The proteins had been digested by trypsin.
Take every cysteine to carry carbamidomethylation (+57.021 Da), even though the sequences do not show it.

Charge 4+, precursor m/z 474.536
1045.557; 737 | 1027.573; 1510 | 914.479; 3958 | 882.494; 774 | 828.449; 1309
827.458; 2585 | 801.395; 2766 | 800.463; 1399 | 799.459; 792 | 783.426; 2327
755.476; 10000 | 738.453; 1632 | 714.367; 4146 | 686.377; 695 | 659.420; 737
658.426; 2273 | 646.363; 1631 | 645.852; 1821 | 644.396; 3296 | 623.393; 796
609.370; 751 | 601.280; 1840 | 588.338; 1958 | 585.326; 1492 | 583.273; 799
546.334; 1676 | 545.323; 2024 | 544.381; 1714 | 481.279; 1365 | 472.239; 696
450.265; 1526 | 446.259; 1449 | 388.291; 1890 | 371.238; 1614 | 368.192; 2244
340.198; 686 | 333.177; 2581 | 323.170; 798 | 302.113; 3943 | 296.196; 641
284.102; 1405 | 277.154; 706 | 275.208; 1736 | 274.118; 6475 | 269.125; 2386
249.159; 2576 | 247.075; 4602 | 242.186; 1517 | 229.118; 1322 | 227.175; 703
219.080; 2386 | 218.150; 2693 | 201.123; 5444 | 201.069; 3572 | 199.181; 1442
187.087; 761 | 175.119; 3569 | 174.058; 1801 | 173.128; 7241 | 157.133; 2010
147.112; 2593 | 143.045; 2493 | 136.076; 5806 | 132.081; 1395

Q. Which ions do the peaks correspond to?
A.
m/z 147.112: y1 +K
m/z 275.208: y2 +K
m/z 388.291: y3 +I
m/z 544.381: y5 +GV
m/z 658.426: y6 +N
m/z 755.476: y7 +P
m/z 201.123: b2 +LS
m/z 799.459: b7
m/z 914.479: b8 +D
m/z 1027.573: b9 +I
m/z 738.453: y7-NH3
m/z 296.196: b3-H2O
m/z 173.128: a2
m/z 269.125: int(PNG)
m/z 368.192: int(PNGV)
m/z 472.239: int(KDDI)
m/z 481.279: int(PNGVI)
m/z 609.370: int(PNGVIK)

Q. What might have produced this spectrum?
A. LSILEKDDILPNGVIKK 0.99

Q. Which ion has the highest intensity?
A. m/z 755.476 is identified as y7, representing the last 7 residues (PNGVIKK), charge 1+.

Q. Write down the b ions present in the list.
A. b2, b7, b8 and b9.

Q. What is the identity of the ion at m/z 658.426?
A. What appears at m/z 658.426 is y6, namely the last 6 residues (NGVIKK), charge 1+.